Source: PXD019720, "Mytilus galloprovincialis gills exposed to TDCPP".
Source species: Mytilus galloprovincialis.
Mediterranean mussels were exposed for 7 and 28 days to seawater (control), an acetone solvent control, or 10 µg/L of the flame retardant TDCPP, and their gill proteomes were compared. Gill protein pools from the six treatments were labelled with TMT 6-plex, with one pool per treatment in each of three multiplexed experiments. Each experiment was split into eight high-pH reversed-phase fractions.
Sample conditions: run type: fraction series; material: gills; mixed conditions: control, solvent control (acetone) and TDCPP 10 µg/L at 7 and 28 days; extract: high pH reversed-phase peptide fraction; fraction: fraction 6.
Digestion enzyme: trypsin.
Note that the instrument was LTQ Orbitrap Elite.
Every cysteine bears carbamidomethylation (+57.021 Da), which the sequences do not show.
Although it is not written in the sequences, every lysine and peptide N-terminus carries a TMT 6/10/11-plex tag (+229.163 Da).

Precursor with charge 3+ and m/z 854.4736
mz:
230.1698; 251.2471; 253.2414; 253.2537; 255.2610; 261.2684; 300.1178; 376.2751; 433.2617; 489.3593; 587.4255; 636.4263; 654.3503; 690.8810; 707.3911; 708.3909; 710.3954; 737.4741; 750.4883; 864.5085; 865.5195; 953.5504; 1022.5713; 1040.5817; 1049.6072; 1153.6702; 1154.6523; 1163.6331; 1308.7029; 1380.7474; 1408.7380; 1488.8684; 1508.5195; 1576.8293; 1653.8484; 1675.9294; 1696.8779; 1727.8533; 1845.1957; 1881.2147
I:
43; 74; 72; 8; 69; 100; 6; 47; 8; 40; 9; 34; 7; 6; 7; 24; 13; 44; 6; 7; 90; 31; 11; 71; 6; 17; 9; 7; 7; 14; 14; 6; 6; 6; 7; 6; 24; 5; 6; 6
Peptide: KYDPSNSGTISSETFLK
P(correct): 99%
Modified residues: only the fixed ones | Mass error: -0.1 ppm | Matched intensity: 55% | Cleavages seen: 13 of 16 | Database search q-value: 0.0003 | Source protein: EF-hand domain-containing protein (MGAL_10B044847, A0A8B6BEK1) | Residues the ladder does not order: P4-S5, S7-G8, S12-E13
Annotation:
b3	865.5195
y7	1040.5817
y1	376.2751
y4	737.4741
intact tag	230.1698
y2	489.3593
y3	636.4263
y6	953.5504
y14	1696.8779
y8	1153.6702
b9	1408.7380
y11-H2O	1380.7474
y7-H2O	1022.5713
b1	587.4255
b3++	433.2617
b8++	654.3503
b6	1163.6331
b5	1049.6072
y11-H2O++	690.8810
b2	750.4883
internal DPS	300.1178